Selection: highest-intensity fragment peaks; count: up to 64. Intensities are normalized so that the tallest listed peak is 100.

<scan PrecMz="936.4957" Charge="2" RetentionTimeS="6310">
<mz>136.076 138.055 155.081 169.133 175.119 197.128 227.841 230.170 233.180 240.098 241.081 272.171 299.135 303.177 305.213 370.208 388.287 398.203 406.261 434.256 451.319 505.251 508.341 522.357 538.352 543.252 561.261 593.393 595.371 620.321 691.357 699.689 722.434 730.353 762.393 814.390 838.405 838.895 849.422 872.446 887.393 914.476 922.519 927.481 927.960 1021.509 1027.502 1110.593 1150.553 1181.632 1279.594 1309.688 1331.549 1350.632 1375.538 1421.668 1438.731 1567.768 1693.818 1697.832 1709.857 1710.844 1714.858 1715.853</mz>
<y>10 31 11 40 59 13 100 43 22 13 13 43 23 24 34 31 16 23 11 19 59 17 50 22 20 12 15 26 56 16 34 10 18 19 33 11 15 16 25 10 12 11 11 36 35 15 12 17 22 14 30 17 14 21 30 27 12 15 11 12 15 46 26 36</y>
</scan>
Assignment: (tmtpro)-EEGAASTAEEAAK(tmtpro) (0.99)
Modifications: a TMTpro tag on the N-terminus and a TMTpro tag on K13; Chemical formula: C66[13C]14H132N16[15N]4O30; Explained intensity: 33%; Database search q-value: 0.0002; Neutral mass: 1870.977 Da
Ion assignments:
y1: 451.32
precursor-H2O^2: 927.48
intact tag: 305.21
b4: 691.36
b5: 762.39
b10: 1279.59
b12: 1421.67
y3: 593.39
b6: 849.42
b9: 1150.55
y2: 522.36
b11: 1350.63
b1: 434.26
y4: 722.43
y8: 1110.59
y11: 1309.69
b3: 620.32
b8: 1021.51
y9: 1181.63
y12: 1438.73
y6: 922.52
a1: 406.26

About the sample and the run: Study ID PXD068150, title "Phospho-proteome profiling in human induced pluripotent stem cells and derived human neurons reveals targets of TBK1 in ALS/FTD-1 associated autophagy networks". Species of origin: Homo sapiens. The protease here was trypsin. Which fragmentation method? HCD.